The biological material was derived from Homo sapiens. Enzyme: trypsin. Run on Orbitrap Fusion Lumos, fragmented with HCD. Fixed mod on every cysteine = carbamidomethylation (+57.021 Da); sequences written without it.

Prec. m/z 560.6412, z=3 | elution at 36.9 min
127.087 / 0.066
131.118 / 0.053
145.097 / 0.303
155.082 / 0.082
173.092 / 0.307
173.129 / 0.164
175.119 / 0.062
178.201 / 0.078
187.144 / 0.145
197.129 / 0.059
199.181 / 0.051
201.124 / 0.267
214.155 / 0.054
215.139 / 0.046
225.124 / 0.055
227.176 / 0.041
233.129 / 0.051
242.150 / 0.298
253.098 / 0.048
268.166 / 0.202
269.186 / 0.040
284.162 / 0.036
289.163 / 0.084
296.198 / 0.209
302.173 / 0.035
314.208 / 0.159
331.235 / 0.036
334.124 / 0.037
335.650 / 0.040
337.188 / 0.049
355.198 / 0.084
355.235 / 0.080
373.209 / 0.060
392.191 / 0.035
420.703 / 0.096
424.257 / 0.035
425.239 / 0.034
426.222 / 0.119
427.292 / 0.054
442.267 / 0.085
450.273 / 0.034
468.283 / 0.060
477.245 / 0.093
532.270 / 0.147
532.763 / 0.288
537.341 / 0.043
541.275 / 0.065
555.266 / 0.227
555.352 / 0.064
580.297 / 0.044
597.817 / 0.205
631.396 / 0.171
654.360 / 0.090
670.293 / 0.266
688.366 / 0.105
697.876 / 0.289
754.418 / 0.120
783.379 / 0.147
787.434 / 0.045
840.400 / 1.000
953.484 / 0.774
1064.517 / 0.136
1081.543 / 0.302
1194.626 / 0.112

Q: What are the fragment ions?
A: y7 840.400, y8 953.484, b2 173.092, a2 145.097, y9 1081.543, internal LQ 242.150, y12++ 697.876, y9-NH3++ 532.763, internal LS 201.124, y5 670.293, y4 555.266, internal LSL-H2O 296.198, y10++ 597.817, b3-H2O 268.166, internal LS-CO 173.129, internal LSL 314.208, y6 783.379, y9-H2O++ 532.270, internal TL-CO 187.144, y9-NH3 1064.517, y13++ 754.418, y3 426.222, y10 1194.626, y7++ 420.703, y8++ 477.245, y11++ 654.360, internal SLLQ 442.267, b4-H2O 355.198, y2 289.163, b2-H2O 155.082, internal LLQ 355.235, y9++ 541.275, y1 175.119, b4 373.209, b5-H2O 468.283, internal TL-H2O 197.129, internal LSLL 427.292, internal LQ-CO 214.155, internal LL-CO 199.181, internal TL 215.139, internal LL 227.176, y5++ 335.650, internal TLS-H2O 284.162, y6++ 392.191, internal TLS 302.173

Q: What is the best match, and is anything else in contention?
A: ATLSLLQLGLDEHNR
Confidence: near certain, 99%

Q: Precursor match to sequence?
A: Calculation gives m/z 560.6407, hence an error of +0.9 ppm.

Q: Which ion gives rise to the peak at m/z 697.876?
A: m/z 697.876 = y12++; the last 12 residues (SLLQLGLDEHNR), charge 2+.

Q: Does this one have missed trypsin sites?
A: The peptide contains none.

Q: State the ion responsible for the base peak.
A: The peak at m/z 840.400 is y7: the last 7 residues (GLDEHNR), charge 1+.